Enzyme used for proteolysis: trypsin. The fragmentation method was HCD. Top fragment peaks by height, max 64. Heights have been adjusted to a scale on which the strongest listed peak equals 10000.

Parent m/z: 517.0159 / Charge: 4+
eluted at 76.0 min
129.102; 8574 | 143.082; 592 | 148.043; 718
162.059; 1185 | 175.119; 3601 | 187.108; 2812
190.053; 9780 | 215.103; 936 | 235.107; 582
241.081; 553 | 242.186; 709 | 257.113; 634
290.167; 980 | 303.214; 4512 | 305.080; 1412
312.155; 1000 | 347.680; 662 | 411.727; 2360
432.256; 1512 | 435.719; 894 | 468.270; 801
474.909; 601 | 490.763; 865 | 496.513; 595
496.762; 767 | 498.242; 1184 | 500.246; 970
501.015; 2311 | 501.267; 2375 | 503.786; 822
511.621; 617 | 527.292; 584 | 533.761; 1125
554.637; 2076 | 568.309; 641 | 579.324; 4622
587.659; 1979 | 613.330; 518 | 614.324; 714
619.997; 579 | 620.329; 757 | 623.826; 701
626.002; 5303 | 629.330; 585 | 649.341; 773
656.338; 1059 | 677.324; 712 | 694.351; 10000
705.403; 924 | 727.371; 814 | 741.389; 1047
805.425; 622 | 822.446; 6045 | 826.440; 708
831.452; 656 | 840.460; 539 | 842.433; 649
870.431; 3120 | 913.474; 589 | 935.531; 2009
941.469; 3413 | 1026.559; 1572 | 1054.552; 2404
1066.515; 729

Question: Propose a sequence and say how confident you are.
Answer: [Acetyl]-M[Oxidation]DVERLQEALKDFEKR
Match probability: 99%

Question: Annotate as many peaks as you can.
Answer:
m/z 175.12: y1
m/z 303.21: y2
m/z 432.26: y3
m/z 579.32: y4
m/z 290.17: y4^2
m/z 694.35: y5
m/z 347.68: y5^2
m/z 822.45: y6
m/z 411.73: y6^2
m/z 935.53: y7
m/z 468.27: y7^2
m/z 503.79: y8^2
m/z 568.31: y9^2
m/z 511.62: y12^3
m/z 831.45: y13^2
m/z 554.64: y13^3
m/z 587.66: y14^3
m/z 626.00: y15^3
m/z 190.05: b1
m/z 305.08: b2
m/z 677.32: y5-17
m/z 805.43: y6-17
m/z 623.83: y10-17^2
m/z 241.08: b2-64
m/z 1066.52: b9-64
m/z 162.06: a1
m/z 501.02: prec-64^4
m/z 187.11: int DV-28
m/z 215.10: int DV
m/z 242.19: int LK
m/z 500.25: int DVER
m/z 527.29: int ERLQ
m/z 501.27: prec-64^4 isotope

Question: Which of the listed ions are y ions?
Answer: y1, y2, y3, y4, y5, y6, y7, y8, y9, y12, y13, y14 and y15.